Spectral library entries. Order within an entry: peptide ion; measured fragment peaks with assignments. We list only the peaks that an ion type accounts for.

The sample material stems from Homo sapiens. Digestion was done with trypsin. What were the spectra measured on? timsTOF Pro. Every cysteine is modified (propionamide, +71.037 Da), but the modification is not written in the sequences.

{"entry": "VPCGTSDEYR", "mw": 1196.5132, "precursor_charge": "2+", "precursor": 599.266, "ms2": [[329.125, 480, "int(PCG)"], [338.182, 1017, "y2"], [371.177, 807, "b3"], [467.224, 668, "y3"], [540.726, 623, "y9-H2O++"], [582.255, 959, "y4"], [770.331, 1065, "y6"], [827.348, 5840, "y7"], [1001.397, 6465, "y8"], [1098.452, 10000, "y9"], [1197.526, 3301, "precursor"]]}
How sure: near certain, 99%

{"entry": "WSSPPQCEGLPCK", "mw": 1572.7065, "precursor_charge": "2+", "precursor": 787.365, "ms2": [[272.109, 323, "int(PC)"], [321.159, 556, "y2"], [343.138, 445, "b3-H2O"], [361.153, 118, "b3"], [418.214, 2524, "y3"], [555.257, 136, "b5"], [558.763, 478, "y9++"], [588.319, 676, "y5"], [626.258, 187, "int(PPQCE)"], [683.320, 243, "b6"], [717.352, 224, "y6"], [891.407, 740, "y7"], [1019.460, 243, "y8"], [1116.520, 954, "y9"], [1138.491, 157, "b10-H2O"], [1156.503, 581, "b10"], [1195.556, 296, "y10-H2O"], [1213.572, 10000, "y10"], [1282.591, 924, "y11-H2O"], [1300.603, 2200, "y11"], [1387.640, 267, "y12"], [1573.719, 2742, "precursor"]]}
How sure: near certain, 99%